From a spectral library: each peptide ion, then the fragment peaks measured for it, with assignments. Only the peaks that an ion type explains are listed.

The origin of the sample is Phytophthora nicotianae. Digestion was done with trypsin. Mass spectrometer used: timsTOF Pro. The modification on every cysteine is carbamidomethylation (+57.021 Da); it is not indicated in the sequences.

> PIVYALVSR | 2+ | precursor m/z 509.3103
211.147	2	b2
310.208	3	b3
334.175	1	internal VYA
361.219	2	y3
544.323	2	b5
545.340	15	y5
657.393	2	b6
690.394	1	y6-H2O
708.408	56	y6
807.475	100	y7
920.561	24	y8
1017.608	8	p
Confidence: 0.99